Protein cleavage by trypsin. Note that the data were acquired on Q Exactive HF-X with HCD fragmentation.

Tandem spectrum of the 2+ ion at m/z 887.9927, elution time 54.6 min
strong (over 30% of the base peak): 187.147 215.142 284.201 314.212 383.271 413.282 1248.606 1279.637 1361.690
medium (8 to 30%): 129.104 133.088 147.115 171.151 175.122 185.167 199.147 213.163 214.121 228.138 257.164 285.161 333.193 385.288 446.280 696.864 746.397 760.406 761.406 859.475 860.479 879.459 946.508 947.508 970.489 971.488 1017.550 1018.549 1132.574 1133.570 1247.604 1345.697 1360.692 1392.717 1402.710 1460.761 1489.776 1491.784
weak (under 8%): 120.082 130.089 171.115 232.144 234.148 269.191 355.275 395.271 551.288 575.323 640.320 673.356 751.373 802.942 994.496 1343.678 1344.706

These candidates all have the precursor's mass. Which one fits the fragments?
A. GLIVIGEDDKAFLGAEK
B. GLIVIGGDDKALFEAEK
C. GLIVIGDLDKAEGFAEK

GLIVIGDLDKAEGFAEK, listed as C.

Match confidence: secure, 99%
Fragment matches: imm F = 120.082, y1-H2O = 129.104, y1-NH3 = 130.089, y1 = 147.115, b2 = 171.115, b3 = 284.201, a4 = 355.275, b4 = 383.271, y5 = 551.288, y12^2 = 640.320, y13^2 = 696.864, y14^2 = 746.397, y7 = 751.373, y15^2 = 802.942, y16^2 = 859.475, y8 = 879.459, y9 = 994.496, y12 = 1279.637, y13 = 1392.717, y14 = 1491.784
Likely co-fragmented peptide: TLVVIDDASVNAEISAR/2 at m/z 886.99, with y1 = 175.122, b2 = 215.142, b3 = 314.212, y3 = 333.193, b4 = 413.282, y4 = 446.280, y5 = 575.323, y7 = 760.406, y9 = 946.508, y10 = 1017.550, y11 = 1132.574, y12 = 1247.604, y13 = 1360.692